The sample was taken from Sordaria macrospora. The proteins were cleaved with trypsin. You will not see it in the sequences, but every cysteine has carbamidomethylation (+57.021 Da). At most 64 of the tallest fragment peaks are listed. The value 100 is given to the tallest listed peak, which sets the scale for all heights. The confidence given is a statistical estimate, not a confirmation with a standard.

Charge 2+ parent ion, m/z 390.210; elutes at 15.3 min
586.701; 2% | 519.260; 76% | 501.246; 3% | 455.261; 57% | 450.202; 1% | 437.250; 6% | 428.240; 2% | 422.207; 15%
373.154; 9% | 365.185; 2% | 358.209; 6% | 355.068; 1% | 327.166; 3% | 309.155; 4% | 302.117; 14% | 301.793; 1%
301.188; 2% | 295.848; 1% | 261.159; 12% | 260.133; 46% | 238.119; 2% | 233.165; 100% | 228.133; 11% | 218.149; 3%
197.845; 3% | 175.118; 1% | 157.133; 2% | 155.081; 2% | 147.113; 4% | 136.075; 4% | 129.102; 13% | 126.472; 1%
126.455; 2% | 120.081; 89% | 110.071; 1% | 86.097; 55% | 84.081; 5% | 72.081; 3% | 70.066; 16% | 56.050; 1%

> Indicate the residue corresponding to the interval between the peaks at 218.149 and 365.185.
gap=147.036; residue=methionine (M) with oxidation; residue mass=147.035

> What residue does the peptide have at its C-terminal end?
It is lysine (K).

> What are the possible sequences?
FLPGM(+15.99)AK
How sure: high, 99%

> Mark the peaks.
70.066 immonium P | 84.081 immonium K-NH3 | 86.097 immonium L/I | 120.081 immonium F | 129.102 y(1)-H2O | 147.113 y(1) | 155.081 int. PG | 218.149 y(2) | 228.133 y(5)-CH4SO²⁺ | 233.165 a(2) | 260.133 y(5)²⁺ | 261.159 b(2) | 301.188 y(3)-CH4SO | 302.117 int. PGM(+15.99) | 358.209 b(3) | 365.185 y(3) | 373.154 int. PGM(+15.99)A | 422.207 y(4) | 455.261 y(5)-CH4SO | 519.260 y(5)

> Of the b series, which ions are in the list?
b2 and b3.

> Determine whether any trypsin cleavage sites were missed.
No site was missed.

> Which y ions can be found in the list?
y1, y2, y3, y4 and y5.

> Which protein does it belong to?
glutaryl-CoA dehydrogenase (ETF) (SMACR_08739, A0A8S9A4F0), residues 161 to 167.